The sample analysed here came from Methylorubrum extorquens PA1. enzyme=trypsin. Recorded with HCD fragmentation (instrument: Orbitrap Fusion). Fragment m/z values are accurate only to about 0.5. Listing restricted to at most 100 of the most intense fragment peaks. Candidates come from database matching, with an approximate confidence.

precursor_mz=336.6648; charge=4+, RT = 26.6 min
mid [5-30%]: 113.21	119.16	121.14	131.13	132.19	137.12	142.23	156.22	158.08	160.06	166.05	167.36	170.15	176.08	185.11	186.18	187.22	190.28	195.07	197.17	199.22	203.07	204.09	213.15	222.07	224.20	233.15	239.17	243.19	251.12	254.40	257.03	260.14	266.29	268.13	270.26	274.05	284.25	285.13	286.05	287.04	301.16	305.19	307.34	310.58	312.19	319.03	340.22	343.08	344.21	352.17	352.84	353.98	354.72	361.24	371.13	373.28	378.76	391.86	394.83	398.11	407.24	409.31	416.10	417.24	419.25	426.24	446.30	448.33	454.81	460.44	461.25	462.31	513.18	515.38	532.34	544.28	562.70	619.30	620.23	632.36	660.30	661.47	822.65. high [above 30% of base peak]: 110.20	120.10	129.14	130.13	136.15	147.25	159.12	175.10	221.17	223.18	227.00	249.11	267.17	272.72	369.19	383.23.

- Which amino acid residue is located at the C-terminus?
  Lysine, K.

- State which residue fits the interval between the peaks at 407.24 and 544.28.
  The gap is 137.04, which matches histidine (H), residue mass 137.06.

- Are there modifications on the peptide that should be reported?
  No modifications to list.

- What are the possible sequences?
  GTEHPDYHFIK
Est. probability: 99%

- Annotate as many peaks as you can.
  110.20 [imm H]; 120.10 [imm F]; 129.14 [y1-H2O]; 136.15 [imm Y]; 147.25 [y1]; 159.12 [b2]; 260.14 [y2 or a3]; 272.72 [y4++]; 407.24 [y3]; 460.44 [y7++ or b8-H2O++]; 544.28 [y4]

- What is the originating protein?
  50S ribosomal protein L31 (rpmE, A0A1S1P7M3), residues 11 to 21.

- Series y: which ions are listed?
  y1, y3 and y4.

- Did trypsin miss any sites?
  There are none.

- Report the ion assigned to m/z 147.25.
  m/z 147.25, ion y1, the last residue (K), charge 1+.